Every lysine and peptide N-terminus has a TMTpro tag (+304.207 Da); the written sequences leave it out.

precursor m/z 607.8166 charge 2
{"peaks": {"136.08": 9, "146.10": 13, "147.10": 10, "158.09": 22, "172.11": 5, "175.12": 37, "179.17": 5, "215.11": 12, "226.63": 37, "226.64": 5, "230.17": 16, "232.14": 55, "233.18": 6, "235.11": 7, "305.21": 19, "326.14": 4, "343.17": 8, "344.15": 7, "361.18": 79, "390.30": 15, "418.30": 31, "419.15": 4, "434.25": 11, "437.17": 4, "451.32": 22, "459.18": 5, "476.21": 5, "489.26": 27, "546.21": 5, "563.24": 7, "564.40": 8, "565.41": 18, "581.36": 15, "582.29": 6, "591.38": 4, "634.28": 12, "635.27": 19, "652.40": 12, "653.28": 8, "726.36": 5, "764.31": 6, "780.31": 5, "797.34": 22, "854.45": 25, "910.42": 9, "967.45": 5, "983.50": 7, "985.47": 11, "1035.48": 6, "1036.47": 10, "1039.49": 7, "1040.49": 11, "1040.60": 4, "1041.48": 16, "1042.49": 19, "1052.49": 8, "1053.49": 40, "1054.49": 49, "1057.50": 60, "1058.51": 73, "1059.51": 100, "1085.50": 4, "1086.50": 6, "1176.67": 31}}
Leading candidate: IYASDEGR [99%]
Elemental formula: C46[13C]7H84N12[15N]2O18
Calculated monoisotopic mass: 1213.6264 Da
Error: -6.3 ppm
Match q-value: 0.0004
Precursor neutral mass: 1213.619 Da
Annotated peaks: {"136.08": "imm Y", "158.09": "y(1)-NH3", "175.12": "y(1)", "215.11": "y(2)-NH3", "232.14": "y(2)", "305.21": "tag ion", "343.17": "y(3)-H2O", "344.15": "y(3)-NH3", "361.18": "y(3)", "390.30": "a(1)", "418.30": "b(1)", "437.17": "internal YASD", "459.18": "y(4)-NH3", "476.21": "y(4)", "546.21": "y(5)-NH3", "563.24": "y(5)", "581.36": "b(2)", "634.28": "y(6)", "652.40": "b(3)", "780.31": "y(7)-NH3", "797.34": "y(7)", "854.45": "b(5)", "983.50": "b(6)"}

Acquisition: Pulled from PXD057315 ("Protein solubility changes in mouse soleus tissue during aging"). The material is from Mus musculus. Recorded for this sample: run type: fraction series; material: soleus muscle; fraction: 54. Peptides were generated by digestion with trypsin. Instrument used: Orbitrap Exploris 480. Fragmentation used: HCD.